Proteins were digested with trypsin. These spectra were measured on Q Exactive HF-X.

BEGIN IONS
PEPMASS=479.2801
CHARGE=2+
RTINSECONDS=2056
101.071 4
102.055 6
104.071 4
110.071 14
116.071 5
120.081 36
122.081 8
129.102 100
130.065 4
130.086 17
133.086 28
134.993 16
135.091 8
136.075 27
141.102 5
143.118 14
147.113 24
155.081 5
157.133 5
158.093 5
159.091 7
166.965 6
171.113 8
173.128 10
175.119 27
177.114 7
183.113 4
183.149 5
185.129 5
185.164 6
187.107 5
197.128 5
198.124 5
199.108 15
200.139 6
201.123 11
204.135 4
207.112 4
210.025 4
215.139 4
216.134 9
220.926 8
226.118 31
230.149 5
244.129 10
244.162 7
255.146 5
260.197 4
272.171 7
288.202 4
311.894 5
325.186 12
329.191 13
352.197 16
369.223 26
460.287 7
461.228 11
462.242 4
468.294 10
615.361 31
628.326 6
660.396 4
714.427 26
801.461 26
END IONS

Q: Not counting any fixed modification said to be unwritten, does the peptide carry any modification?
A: Yes, it carries carbamidomethylation on the N-terminus.

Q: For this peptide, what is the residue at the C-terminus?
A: That is arginine (R).

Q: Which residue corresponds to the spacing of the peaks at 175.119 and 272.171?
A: Peak-to-peak difference 97.052; matches proline (P), residue mass 97.053.

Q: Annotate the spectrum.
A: y1 at 175.119, y2 at 272.171, y3 at 369.223, y4 at 468.294, y5 at 615.361, y6 at 714.427, y7 at 801.461, b2 at 244.129, y1-NH3 at 158.093, y2-NH3 at 255.146, y3-NH3 at 352.197, b2-H2O at 226.118, b3-H2O at 325.186, a1 at 129.102, a2 at 216.134, int(SV) at 187.107, int(VP) at 197.128, F immonium at 120.081

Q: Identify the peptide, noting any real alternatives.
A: [+57.0215]-VSVFVPPR, probability 90%

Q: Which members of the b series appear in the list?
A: b2.

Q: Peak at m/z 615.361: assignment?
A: Ion: y5. m/z: 615.361. Corresponds to the last 5 residues (FVPPR), charge 1+.